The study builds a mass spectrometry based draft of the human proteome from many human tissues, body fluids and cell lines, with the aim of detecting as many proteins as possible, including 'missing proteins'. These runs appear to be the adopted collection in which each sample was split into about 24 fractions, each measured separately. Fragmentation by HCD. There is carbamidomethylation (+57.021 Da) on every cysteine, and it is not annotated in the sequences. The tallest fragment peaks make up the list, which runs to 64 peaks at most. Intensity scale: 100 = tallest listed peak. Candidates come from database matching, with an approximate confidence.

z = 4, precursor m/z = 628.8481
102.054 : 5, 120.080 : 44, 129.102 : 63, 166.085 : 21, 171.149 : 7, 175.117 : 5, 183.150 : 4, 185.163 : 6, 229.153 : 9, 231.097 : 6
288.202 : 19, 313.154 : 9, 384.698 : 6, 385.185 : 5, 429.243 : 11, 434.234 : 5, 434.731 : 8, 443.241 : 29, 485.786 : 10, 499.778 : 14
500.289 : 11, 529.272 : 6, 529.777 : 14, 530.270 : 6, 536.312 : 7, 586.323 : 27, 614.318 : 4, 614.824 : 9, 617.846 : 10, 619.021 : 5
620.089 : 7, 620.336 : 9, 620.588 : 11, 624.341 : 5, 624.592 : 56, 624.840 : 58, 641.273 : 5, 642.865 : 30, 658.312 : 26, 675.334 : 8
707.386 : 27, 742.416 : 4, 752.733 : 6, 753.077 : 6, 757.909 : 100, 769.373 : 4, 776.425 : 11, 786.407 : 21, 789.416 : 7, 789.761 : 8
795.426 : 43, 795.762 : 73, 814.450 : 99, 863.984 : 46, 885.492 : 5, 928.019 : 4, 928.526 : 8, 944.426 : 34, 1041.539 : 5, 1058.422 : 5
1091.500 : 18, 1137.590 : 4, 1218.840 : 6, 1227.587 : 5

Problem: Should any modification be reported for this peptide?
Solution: None.

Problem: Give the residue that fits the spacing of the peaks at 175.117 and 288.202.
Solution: The observed gap, 113.085, agrees with the residue mass of leucine or isoleucine (L/I), 113.084.

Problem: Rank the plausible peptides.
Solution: KGAGTNEKVLTEIIASRTPEELR
Confidence: 99%

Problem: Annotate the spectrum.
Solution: 175.12 [y1] | 288.20 [y2] | 529.78 [y9(2+)] | 586.32 [y10(2+)] | 642.87 [y11(2+)] | 707.39 [y12(2+)] | 757.91 [y13(2+)] | 814.45 [y14(2+)] | 863.98 [y15(2+)] | 928.02 [y16(2+)] | 619.02 [y16(3+)] | 752.73 [y20(3+)] | 776.43 [y21(3+)] | 795.43 [y22(3+)] | 529.27 [b6] | 658.31 [b7] | 786.41 [b8] | 443.24 [b9(2+)] | 499.78 [b10(2+)] | 614.82 [b12(2+)] | 1041.54 [y9-NH3] | 120.08 [b3-H2O(2+)] | 769.37 [b8-NH3] | 384.70 [b8-H2O(2+)] | 434.23 [b9-H2O(2+)] | 434.73 [b9-NH3(2+)] | 624.34 [precursor-H2O(4+)] | 624.59 [precursor-NH3(4+)] | 231.10 [internal TE] | 102.05 [Imm-E] | 624.84 [precursor-NH3(4+)+i] | 795.76 [y22(3+)+i] | 928.53 [y16(2+)+i]

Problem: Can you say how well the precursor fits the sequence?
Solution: With a calculated m/z of 628.8487, the error comes to -0.9 ppm.